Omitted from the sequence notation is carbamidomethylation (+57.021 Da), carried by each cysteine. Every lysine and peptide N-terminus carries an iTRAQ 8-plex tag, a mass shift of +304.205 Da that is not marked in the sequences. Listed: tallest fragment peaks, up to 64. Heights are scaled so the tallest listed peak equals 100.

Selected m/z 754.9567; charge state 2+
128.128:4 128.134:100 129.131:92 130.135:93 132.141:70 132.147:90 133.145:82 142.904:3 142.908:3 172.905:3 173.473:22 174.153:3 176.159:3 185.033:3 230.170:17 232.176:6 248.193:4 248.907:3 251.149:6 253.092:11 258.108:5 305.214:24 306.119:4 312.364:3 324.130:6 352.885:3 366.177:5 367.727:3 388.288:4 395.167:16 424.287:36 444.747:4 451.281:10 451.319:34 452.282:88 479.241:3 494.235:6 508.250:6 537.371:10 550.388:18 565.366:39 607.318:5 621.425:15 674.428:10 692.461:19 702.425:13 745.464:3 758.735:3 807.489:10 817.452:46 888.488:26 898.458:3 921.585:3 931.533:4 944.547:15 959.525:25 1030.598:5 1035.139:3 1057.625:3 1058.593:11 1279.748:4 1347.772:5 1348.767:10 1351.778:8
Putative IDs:
* FIHDAAVK (0.99)
Modified residues: only the fixed ones
Elemental formula: C56[13C]14H113N17[15N]2O17
Mass error: +1.1 ppm
Share of listed intensity explained: 41%
Taxon: Saccharomyces cerevisiae
Assigned peaks: internal DAA at 258.108, cleaved tag at 305.214, internal HDA at 324.130, internal IHD at 366.177, internal HDAA at 395.167, a1 at 424.287, b5++ at 444.747, y1 at 451.319, b1 at 452.282, a2 at 537.371, y2 at 550.388, b2 at 565.366, y3 at 621.425, a3 at 674.428, y4 at 692.461, b3 at 702.425, y5 at 807.489, b4 at 817.452, b5 at 888.488, a6 at 931.533, y6 at 944.547, b6 at 959.525, a7 at 1030.598, y7 at 1057.625, b7 at 1058.593

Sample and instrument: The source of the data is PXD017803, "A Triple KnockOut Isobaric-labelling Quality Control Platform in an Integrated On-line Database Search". Sample from Saccharomyces cerevisiae. The study presents a quality control platform for isobaric-tag (TMTpro) quantification built on a Triple Knock-Out yeast digest standard, in which knockout channels reveal ratio compression from ion interference. Labelled standard digests are acquired with different acquisition methods to compare interference and instrument performance. The sample was digested using trypsin. Fragmentation was carried out by HCD.